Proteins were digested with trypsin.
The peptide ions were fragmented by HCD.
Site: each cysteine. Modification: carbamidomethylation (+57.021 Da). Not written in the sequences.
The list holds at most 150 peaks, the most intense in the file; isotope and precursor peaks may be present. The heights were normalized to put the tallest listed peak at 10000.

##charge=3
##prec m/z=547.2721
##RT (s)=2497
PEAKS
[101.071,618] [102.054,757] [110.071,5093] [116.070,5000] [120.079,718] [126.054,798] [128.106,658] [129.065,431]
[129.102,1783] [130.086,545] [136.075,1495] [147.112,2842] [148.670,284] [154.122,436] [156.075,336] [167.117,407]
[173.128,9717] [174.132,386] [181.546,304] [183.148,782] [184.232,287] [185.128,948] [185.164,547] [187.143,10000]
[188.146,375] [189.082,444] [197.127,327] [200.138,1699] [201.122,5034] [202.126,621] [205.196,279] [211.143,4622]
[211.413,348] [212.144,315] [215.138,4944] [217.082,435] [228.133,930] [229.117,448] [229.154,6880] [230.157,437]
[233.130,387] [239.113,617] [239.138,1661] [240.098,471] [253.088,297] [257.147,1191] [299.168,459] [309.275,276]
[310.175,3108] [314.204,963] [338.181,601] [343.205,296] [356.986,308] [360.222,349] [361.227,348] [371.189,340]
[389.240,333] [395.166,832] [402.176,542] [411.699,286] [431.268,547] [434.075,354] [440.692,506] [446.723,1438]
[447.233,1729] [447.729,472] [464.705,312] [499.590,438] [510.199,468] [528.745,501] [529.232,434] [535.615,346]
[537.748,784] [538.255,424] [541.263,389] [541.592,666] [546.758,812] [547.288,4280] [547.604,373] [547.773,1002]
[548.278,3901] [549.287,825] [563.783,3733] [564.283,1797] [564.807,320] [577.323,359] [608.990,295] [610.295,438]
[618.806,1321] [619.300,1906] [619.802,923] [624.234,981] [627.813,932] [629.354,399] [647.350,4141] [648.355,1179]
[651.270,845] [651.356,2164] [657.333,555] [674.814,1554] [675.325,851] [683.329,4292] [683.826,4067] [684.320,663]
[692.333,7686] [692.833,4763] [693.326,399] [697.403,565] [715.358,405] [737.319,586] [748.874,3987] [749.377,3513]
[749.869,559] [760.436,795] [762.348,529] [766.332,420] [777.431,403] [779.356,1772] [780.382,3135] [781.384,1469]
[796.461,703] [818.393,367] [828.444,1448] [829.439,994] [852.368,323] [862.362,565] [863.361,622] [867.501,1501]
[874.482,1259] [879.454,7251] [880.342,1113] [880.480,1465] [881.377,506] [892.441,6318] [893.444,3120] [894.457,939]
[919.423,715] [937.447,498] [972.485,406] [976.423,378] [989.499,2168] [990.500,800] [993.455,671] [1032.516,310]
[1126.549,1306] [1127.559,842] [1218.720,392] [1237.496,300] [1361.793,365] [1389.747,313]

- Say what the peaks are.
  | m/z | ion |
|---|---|
| 101.071 | Q immonium |
| 102.054 | E immonium |
| 110.071 | H immonium |
| 116.070 | a(1) |
| 129.102 | y(1)-18 |
| 130.086 | y(1)-17 |
| 136.075 | Y immonium |
| 147.112 | y(1) |
| 173.128 | internal VT-28 |
| 174.132 | internal VT-28 13C |
| 200.138 | internal NI-28 |
| 201.122 | internal VT |
| 202.126 | internal VT 13C |
| 228.133 | internal NI |
| 229.154 | a(2) |
| 230.157 | a(2) 13C |
| 239.113 | internal TH |
| 239.138 | b(2)-18 |
| 257.147 | b(2) |
| 310.175 | y(2) |
| 314.204 | internal IVT |
| 338.181 | internal VTH |
| 371.189 | internal LEQ |
| 395.166 | internal EQH |
| 402.176 | internal THY |
| 440.692 | b(7)^2+ |
| 447.233 | y(3) |
| 541.263 | parent-18^3+ |
| 541.592 | parent-17^3+ |
| 563.783 | y(9)^2+ |
| 564.283 | y(9)^2+ 13C |
| 618.806 | y(10)-18^2+ |
| 619.300 | y(10)-17^2+ |
| 619.802 | y(10)-17^2+ 13C |
| 627.813 | y(10)^2+ |
| 647.350 | y(5) |
| 648.355 | y(5) 13C |
| 683.329 | y(11)-18^2+ |
| 683.826 | y(11)-18^2+ 13C |
| 692.333 | y(11)^2+ |
| 692.833 | y(11)^2+ 13C |
| 748.874 | y(12)^2+ |
| 749.377 | y(12)^2+ 13C |
| 760.436 | y(6) |
| 766.332 | b(6) |
| 862.362 | b(7)-18 |
| 863.361 | b(7)-18 13C |
| 874.482 | y(7) |
| 976.423 | b(8)-17 |
| 989.499 | y(8) |
| 990.500 | y(8) 13C |
| 993.455 | b(8) |
| 1126.549 | y(9) |
| 1127.559 | y(9) 13C |

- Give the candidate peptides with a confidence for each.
  [+42.0106]-TLEQHDNIVTHYK
Confidence: secure

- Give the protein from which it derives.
  General vesicular transport factor p115 (USO1, O60763), residues 644 to 656.

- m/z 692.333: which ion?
  m/z: 692.333 | Ion: y(11)^2+ | Description: the last 11 residues (EQHDNIVTHYK), charge 2+

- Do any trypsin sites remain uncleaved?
  Missed sites: 0.